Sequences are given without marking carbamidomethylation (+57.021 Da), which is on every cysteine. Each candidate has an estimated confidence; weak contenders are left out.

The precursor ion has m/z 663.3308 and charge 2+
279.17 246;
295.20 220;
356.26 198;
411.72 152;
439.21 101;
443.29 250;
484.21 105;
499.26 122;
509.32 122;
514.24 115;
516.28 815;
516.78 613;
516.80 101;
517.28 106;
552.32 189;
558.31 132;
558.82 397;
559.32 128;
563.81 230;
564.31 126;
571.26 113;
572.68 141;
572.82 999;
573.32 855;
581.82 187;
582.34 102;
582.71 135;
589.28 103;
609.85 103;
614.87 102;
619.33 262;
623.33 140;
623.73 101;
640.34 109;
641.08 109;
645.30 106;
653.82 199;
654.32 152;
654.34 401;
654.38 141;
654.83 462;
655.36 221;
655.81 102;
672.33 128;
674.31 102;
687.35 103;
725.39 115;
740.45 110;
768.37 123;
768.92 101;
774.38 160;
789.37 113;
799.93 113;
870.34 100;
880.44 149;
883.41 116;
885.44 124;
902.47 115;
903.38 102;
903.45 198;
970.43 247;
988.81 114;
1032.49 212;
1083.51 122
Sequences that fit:
* KNLSDSEKELY 0.99
Modified residues: none; Elemental formula: C57H92N14O22; Monoisotopic mass: 1324.6511 Da; Mass error: -3.0 ppm; Intensity explained: 34%; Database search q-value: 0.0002; Protein: Transcription factor A, mitochondrial (TFAM, Q00059); Organism: Homo sapiens; Neutral mass: 1324.647 Da; Order not shown by the fragments: K1-N2
Explained peaks: 572.82 is b10^2, 516.28 is b9^2, 654.34 is precursor-H2O^2, 443.29 is b4, 970.43 is y8, 295.20 is y2, 356.26 is b3, 552.32 is y4, 774.38 is b7, 558.31 is b5, 885.44 is b8-NH3, 768.37 is y6, 1083.51 is y9, 883.41 is y7, 902.47 is b8, 645.30 is b6

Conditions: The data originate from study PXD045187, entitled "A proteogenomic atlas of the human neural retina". This sample is of Homo sapiens origin. Experimental condition: material: neural retina; clinical group: healthy (no visual impairment). Protein cleavage by chymotrypsin. The data come from timsTOF Pro 2. Fragment tolerance: 0.5 m/z.